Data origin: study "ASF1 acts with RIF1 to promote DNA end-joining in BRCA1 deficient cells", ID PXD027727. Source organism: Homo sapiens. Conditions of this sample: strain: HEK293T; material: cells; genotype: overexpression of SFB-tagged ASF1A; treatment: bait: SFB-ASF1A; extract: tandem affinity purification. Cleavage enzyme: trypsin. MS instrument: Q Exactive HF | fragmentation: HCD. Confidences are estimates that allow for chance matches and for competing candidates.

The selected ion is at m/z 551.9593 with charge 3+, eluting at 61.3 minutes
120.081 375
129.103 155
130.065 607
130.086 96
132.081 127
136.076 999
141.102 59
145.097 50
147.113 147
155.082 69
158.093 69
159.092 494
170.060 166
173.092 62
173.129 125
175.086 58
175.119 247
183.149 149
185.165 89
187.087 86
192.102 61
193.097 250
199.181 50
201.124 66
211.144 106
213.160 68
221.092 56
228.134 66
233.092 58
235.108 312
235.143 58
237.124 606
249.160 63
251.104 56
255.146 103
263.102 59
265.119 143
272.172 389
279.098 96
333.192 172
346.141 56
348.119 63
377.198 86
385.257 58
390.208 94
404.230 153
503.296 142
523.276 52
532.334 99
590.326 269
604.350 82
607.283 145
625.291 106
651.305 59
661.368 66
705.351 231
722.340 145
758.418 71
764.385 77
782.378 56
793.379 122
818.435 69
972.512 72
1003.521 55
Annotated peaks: y1 (175.119); y2 (272.172); y3 (385.257); y6 (782.378); b2 (265.119); y1-NH3 (158.093); y2-NH3 (255.146); y9-H2O++ (523.276); a2 (237.124); F immonium (120.081); Y immonium (136.076)
Peptide candidates:
  TYVLNPLAPEFIPR and an aluminium ion in place of three protons (+23.958 Da), position not fixed by the fragments - 0.40
Observed mass: 1652.856 Da